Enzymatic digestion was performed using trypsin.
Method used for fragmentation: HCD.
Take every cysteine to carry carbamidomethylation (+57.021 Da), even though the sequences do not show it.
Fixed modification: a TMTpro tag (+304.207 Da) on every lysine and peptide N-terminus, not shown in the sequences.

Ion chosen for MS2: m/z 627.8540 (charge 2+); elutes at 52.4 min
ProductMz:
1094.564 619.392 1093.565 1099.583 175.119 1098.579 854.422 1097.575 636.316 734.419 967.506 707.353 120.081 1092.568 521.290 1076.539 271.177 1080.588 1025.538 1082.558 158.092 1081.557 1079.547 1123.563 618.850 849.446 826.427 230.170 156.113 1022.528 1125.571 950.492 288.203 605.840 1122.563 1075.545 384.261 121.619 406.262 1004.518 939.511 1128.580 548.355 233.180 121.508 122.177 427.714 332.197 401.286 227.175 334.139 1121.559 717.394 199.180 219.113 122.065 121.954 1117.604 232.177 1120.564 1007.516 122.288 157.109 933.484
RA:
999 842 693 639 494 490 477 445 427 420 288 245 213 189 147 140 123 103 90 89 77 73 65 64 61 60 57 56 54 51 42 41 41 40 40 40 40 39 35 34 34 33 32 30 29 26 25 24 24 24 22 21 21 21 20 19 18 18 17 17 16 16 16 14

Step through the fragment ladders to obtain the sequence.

The precursor appears at m/z 627.8540 with charge 2+; its neutral mass is 1253.693 Da.

y series | from C-terminus | start H2O + H+ (19.018):
y1 175.119: +156.101 = R
y2 288.203: +113.084 = L/I
y3 401.286: +113.083 = L/I
y4 548.355: +147.069 = F
y5 619.392: +71.037 = A
y6 734.419: +115.027 = D
y7 849.446: +115.027 = D
Gap between the last y ion and the whole peptide (MH+): 405.25 = T with the terminal +304.21

b series, N-terminal end first, starting from the mass of a proton (1.007):
b1 406.262: +405.255 = T with the terminal +304.21
b2 521.290: +115.028 = D
b3 636.316: +115.026 = D
b4 707.353: +71.037 = A
b5 854.422: +147.069 = F
b6 967.506: +113.084 = L/I
b7 1080.588: +113.082 = L/I
Subtract the last b ion from the whole peptide (MH+, less water): 156.10 = R

Peptide match TDDAFILR; calc. mass 1253.694 Da. Telling L from I takes more than these masses.

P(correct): 0.99
Fragment matches: y1 = 175.119, y2 = 288.203, y3 = 401.286, y4 = 548.355, y5 = 619.392, y6 = 734.419, y7 = 849.446, b1 = 406.262, b2 = 521.290, b3 = 636.316, b4 = 707.353, b5 = 854.422, b6 = 967.506, b7 = 1080.588, y1-H2O = 157.109, y1-NH3 = 158.092, y2-NH3 = 271.177, y3-NH3 = 384.261, y6-NH3 = 717.394, a5 = 826.427, a6 = 939.511, parent-H2O++ = 618.850, IL-CO internal = 199.180, AF internal = 219.113, IL internal = 227.175, AFI internal = 332.197, DAF internal = 334.139, immonium F = 120.081